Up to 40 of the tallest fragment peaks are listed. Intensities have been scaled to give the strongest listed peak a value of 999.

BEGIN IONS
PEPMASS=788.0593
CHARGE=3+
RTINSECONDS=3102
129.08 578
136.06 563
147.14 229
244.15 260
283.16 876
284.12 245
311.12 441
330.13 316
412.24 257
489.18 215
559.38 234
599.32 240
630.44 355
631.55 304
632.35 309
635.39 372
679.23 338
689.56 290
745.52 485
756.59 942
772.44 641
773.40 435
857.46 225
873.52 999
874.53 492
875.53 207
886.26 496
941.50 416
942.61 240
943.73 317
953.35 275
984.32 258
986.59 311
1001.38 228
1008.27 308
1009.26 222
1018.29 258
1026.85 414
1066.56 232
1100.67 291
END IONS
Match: YFFNKEGDFNNLTAAAFHKK (99%)
Modified residues: none
Calculated monoisotopic mass: 2361.1542 Da
Precursor mass error: +0.8 ppm
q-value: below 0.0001
Measured neutral mass: 2361.156 Da
Order not shown by the fragments: Y1-F2, N4-D8, F9-N10, H18-K19
Labelled peaks:
y1-H2O+ 129.08
immonium Y 136.06
y1+ 147.14
a2+ 283.16
b2+ 311.12
y3+ 412.24
y4+ 559.38
y11-NH3++ or y11-H2O++ 599.32
y5+ 630.44
b12++ 745.52
y7+ 772.44
y8+ 873.52
y8+ M+1 874.53
y17++ 953.35
y9+ 986.59
b8+ 1001.38
y18++ 1026.85
y10+ 1100.67

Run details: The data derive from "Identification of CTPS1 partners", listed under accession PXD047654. Origin (species): Homo sapiens. Experimental condition: strain: HEK293T; material: cells; extract: GFP-Trap immunoprecipitate, on-bead tryptic digest. Enzymatic digestion was performed using trypsin. Acquisition: HCD on Orbitrap Fusion. Fragment masses are of low resolution, good to about 0.5 m/z.